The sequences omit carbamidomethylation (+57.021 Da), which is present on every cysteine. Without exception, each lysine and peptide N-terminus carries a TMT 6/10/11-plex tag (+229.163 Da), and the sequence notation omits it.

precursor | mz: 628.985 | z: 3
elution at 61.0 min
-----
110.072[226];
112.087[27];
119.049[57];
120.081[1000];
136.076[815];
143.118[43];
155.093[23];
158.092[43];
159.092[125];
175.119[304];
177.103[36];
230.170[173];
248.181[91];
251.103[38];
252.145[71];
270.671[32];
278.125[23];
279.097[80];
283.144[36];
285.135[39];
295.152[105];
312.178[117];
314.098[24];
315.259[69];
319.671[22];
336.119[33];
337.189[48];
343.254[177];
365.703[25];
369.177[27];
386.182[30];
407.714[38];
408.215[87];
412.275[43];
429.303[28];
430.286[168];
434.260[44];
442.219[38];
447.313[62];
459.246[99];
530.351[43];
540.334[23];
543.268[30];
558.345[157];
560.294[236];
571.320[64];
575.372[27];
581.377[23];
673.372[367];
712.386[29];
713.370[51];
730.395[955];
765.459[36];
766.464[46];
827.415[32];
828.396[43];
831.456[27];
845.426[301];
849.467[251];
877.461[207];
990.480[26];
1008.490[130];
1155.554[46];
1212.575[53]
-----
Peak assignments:
175.119: y1 +R
312.178: y2 +H
459.246: y3 +F
560.294: y4 +T
337.189: y5++ +L
365.703: y6++ +G
845.426: y7 +D
1008.490: y8 +Y
343.254: b1 +L
430.286: b2 +S
558.345: b3 +Q
673.372: b4 +D
730.395: b5 +G
877.461: b6 +F
1155.554: b8 +YD
1212.575: b9 +G
158.092: y1-NH3
295.152: y2-NH3
442.219: y3-NH3
543.268: y4-NH3
827.415: y7-H2O
828.396: y7-NH3
990.480: y8-H2O
412.275: b2-H2O
540.334: b3-H2O
712.386: b5-H2O
713.370: b5-NH3
315.259: a1
530.351: a3
849.467: a6
251.103: int(YD-CO)
279.097: int(YD)
285.135: int(FH)
336.119: int(YDG)
386.182: int(TFH)
110.072: H immonium
112.087: R-NH3 immonium
120.081: F immonium
136.076: Y immonium
230.170: whole tag
Peptide: LSQDGFYDGLTFHR
Posterior probability: 0.99
Modified residues: only the fixed ones | Chemical formula: C83[13C]4H126N21[15N]O25 | Explained intensity: 86% | Backbone bonds with an ion: 13 of 13 | Protein: Peptidyl-prolyl cis-trans isomerase (rot, P29820) | Order not shown by the fragments: none

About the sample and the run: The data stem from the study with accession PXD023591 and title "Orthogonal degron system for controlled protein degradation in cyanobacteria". Species of origin: Synechococcus elongatus PCC 7942 = FACHB-805. The sample was digested using trypsin.